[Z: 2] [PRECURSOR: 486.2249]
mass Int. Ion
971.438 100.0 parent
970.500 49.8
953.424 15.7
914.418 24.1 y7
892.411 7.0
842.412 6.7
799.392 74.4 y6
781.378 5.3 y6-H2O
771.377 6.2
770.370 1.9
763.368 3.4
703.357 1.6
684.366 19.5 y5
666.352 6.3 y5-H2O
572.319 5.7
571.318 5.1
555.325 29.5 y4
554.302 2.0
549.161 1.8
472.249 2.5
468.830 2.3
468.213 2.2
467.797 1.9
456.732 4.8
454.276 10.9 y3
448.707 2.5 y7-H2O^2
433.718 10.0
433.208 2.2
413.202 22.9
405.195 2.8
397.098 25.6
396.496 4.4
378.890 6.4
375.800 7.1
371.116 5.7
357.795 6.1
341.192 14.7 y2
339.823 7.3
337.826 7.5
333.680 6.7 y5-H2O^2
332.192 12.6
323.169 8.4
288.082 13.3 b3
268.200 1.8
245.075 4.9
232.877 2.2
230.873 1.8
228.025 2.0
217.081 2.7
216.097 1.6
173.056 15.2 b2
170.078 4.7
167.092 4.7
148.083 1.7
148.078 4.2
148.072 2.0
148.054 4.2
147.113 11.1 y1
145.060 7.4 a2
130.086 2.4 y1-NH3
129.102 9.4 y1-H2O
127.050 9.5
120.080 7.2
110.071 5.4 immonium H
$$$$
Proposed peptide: GDDETLH(+57.02)K [probable]
Modifications: carbamidomethylation on H7; Mass error: -0.4 ppm; Explained intensity: 54%; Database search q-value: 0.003; Observed mass: 970.435 Da

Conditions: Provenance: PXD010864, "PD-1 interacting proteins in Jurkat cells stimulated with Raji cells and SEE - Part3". Organism: Homo sapiens. Sample conditions: strain: Jurkat T cells with Raji B cells; material: cell lysate; extract: Strep-Tactin affinity purification of PD-1 complexes. Protease: trypsin. Instrument: Orbitrap Fusion Lumos. Note that fragments of known charge are reported as if singly charged.